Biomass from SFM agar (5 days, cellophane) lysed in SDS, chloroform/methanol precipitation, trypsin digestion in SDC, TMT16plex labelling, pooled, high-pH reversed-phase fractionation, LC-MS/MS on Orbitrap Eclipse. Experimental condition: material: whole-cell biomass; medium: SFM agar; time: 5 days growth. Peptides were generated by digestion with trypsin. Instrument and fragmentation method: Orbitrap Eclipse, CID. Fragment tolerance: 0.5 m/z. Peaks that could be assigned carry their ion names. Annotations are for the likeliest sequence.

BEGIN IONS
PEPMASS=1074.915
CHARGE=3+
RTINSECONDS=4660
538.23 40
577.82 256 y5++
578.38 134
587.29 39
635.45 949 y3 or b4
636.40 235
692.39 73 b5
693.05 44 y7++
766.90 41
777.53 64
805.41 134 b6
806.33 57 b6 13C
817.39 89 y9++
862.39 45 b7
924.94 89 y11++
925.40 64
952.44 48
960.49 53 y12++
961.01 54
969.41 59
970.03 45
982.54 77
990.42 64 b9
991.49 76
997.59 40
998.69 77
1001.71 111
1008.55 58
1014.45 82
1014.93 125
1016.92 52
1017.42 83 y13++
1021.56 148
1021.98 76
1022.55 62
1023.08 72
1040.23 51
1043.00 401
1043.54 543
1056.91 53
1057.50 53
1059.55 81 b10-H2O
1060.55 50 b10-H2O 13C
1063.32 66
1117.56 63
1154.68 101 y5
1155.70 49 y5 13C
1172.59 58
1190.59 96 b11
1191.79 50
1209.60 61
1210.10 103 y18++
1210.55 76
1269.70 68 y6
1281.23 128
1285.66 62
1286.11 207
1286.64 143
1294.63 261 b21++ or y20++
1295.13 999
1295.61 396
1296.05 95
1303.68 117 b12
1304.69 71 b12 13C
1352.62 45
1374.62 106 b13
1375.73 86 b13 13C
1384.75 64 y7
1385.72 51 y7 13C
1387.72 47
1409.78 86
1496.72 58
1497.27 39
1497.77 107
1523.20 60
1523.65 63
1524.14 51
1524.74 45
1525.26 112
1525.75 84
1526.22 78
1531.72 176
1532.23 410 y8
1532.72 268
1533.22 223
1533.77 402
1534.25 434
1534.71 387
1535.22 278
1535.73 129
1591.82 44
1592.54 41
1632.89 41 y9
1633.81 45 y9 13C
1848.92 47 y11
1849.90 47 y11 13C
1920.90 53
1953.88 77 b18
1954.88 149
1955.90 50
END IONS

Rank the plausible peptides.
[TMTpro]-TGGDGIGGASILASETFDDSK[TMTpro]PSK[TMTpro] - firm, 99%

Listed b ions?
b5, b6, b7, b9, b11, b12, b13 and b18.

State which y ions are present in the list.
y5, y6, y7, y8, y9, y11, y12, y13 and y18.

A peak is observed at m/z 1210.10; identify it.
m/z: 1210.10 | Ion: y18++ | Description: the last 18 residues (GGASILASETFDDSKPSK), charge 2+